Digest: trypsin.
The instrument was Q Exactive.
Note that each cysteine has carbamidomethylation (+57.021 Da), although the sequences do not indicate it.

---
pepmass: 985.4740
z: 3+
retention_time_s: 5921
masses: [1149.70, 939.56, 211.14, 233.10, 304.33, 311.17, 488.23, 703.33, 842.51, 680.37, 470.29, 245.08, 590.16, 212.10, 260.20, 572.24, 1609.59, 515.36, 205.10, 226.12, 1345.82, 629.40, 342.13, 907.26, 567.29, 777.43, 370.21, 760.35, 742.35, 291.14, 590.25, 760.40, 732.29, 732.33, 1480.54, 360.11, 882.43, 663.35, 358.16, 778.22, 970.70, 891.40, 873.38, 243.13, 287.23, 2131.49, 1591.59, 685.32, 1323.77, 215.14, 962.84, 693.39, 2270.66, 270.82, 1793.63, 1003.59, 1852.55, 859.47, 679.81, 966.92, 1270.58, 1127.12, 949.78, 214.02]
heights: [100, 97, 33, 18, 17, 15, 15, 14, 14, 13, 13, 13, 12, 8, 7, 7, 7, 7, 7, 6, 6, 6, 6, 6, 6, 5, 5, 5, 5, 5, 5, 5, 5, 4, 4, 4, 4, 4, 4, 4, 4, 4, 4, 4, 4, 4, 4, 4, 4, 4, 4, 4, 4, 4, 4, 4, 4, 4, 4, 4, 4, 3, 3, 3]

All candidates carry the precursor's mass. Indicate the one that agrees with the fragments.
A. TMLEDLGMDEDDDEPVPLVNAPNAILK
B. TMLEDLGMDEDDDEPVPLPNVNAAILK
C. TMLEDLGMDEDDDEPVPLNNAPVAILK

B, sequence TMLEDLGMDEDDDEPVPLPNVNAAILK. b and y ions matched: 12 for A, 15 for B and 12 for C.

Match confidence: very high
Annotated peaks: 1149.70 y11+, 939.56 y9+, 211.14 int. PL, 233.10 b2+, 311.17 int. PNV, 703.33 b6+, 842.51 y8+, 470.29 y9++, 245.08 int. ED, 212.10 int. PN, 260.20 y2+, 572.24 b5-H2O+, 1609.59 b14+, 515.36 y5+, 205.10 a2+, 1345.82 y13+, 629.40 y6+, 342.13 int. DEP, 567.29 int. PNVNAA, 370.21 int. NAAI, 760.35 b7+, 742.35 b7-H2O+, 590.25 b5+, 1480.54 b13+, 360.11 int. DED, 358.16 int. LED, 891.40 b8+, 873.38 b8-H2O+, 243.13 int. LE, 1591.59 b14-H2O+, 685.32 b6-H2O+, 215.14 int. LE-CO